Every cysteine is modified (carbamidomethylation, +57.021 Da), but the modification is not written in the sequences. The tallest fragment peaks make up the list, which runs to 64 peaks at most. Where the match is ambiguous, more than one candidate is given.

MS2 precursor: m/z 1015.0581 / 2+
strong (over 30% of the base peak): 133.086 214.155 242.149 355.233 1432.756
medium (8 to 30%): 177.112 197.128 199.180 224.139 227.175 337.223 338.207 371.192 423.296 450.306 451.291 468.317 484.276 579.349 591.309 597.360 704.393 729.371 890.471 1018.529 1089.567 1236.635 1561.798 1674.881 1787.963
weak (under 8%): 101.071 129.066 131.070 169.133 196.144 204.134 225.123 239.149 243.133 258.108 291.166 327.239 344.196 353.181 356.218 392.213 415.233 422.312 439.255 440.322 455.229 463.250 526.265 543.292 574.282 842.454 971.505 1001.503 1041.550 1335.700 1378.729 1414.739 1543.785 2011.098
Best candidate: QILIEPVFAQWIQATSGK [almost certain, 99%]
Mods: none | Elemental formula: C95H149N23O26 | Mass error: -1.4 ppm | Protein match: Photosystem I P700 chlorophyll a apoprotein A2 (psaB, P29255) | Organism: Synechocystis sp.
Peaks accounted for: y2 (204.134), y3 (291.166), y4 (392.213), y5 (463.250), y6 (591.309), y7 (704.393), y8 (890.471), y9 (1018.529), y10 (1089.567), y11 (1236.635), y12 (1335.700), y13 (1432.756), y14 (1561.798), y15 (1674.881), y16 (1787.963), b2 (242.149), b3 (355.233), b4 (468.317), b5 (597.360), y6-NH3 (574.282), y9-NH3 (1001.503), y13-H2O (1414.739), y14-H2O (1543.785), b2-H2O (224.139), b2-NH3 (225.123), b3-H2O (337.223), b3-NH3 (338.207), b4-H2O (450.306), b4-NH3 (451.291), b5-H2O (579.349), a1 (101.071), a2 (214.155), a3 (327.239), a4 (440.322), internal-PV-CO (169.133), internal-PV (197.128), internal-IL-CO (199.180), internal-IL (227.175), internal-IE (243.133), internal-PVF (344.196), internal-LIE (356.218), internal-PVFA (415.233), internal-IEPV (439.255), internal-PVFAQ (543.292), internal-PVFAQW (729.371)

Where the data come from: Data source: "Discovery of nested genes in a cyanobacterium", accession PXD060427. Sampled organism(s): Synechocystis sp. PCC 6803. Sample conditions: strain: PCC 6803; material: cells; genotype: wild type with plasmid pVZ322S expressing Slr1079-3xFLAG; treatment: bait: Slr1079-3xFLAG; time: 24 h after rhamnose induction; medium: CD medium (high-density cultivation); extract: anti-FLAG co-immunoprecipitation eluate. Digestion was done with trypsin. What were the spectra measured on? Q Exactive HF. Fragments with a clear isotope pattern were recalculated as singly charged ions.